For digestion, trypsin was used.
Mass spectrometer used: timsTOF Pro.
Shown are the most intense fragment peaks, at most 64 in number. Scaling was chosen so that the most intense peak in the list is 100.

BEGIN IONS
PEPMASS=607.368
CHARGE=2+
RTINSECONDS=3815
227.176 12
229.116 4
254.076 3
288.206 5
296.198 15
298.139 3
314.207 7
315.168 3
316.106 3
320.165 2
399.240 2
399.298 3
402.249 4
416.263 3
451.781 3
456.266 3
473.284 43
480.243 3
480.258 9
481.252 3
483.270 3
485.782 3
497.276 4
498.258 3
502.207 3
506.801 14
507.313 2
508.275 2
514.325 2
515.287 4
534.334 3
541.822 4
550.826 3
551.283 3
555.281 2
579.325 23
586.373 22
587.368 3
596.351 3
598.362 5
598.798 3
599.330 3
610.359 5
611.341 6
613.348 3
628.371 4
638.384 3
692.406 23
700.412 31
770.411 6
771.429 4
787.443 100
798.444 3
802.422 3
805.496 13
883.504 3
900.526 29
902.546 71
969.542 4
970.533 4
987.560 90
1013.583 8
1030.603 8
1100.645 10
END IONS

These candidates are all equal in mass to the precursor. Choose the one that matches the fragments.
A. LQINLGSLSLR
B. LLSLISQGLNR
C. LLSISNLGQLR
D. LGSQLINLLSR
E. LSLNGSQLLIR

The answer is C, LLSISNLGQLR.

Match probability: 0.99
Peaks accounted for: b2+ (227.18); y2+ (288.21); b3-H2O+ (296.20); b3+ (314.21); internal ISN (315.17); y3-NH3+ (399.24); y3+ (416.26); y4+ (473.28); b5+ (514.33); y10-H2O++ (541.82); y10++ (550.83); y5+ (586.37); parent-H2O++ (598.36); b6-H2O+ (610.36); b6-NH3+ (611.34); b6+ (628.37); y6+ (700.41); y7-NH3+ (770.41); y7+ (787.44); y8-NH3+ (883.50); y8+ (900.53); y9-H2O+ (969.54); y9-NH3+ (970.53); y9+ (987.56); y10+ (1100.65)